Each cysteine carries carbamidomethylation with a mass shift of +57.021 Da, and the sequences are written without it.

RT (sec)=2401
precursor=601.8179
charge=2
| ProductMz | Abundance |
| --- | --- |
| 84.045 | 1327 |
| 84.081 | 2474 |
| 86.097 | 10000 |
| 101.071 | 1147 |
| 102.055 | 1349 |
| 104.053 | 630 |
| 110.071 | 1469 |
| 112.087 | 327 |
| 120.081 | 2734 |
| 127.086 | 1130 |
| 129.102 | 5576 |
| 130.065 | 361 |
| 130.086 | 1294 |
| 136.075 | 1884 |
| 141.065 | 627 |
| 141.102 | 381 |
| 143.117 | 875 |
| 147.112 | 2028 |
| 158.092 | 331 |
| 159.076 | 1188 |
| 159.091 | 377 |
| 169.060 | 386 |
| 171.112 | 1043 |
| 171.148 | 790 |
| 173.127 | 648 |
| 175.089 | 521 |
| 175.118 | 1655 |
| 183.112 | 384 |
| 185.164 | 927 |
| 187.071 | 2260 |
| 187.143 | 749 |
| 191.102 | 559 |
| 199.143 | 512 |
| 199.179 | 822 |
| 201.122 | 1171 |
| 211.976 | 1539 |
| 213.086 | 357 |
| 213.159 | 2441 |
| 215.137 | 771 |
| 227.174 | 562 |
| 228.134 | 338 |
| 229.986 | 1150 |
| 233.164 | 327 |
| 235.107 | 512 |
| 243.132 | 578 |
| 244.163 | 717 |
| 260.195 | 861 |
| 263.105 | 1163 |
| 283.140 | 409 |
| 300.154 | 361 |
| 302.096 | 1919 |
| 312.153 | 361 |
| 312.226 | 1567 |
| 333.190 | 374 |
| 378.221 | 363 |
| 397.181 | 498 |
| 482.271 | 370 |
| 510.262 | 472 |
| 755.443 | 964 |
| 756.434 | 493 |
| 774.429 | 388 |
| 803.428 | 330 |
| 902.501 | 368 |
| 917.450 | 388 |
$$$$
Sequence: ADLEAQVESLK 60%; else something unlisted 40%
Precursor neutral mass: 1201.621 Da
Explained peaks: immonium E-H2O (84.045), immonium K-NH3 (84.081), immonium L/I (86.097), immonium Q (101.071), immonium E (102.055), y1-H2O (129.102), y1-NH3 (130.086), y1 (147.112), a2 (159.076), b2-H2O (169.060), b2 (187.071), y2 (260.195), b3 (300.154), y7 (774.429)

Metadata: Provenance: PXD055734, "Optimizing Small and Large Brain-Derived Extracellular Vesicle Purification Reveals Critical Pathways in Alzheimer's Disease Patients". Sampled organism(s): Homo sapiens. Recorded for this sample: material: brain-derived extracellular vesicles (prefrontal cortex, post-mortem); clinical group: Alzheimer's disease; extract: enriched-large extracellular vesicles; brain dissociation enzyme: collagenase. Digestion was done with trypsin. Acquired on Q Exactive with HCD.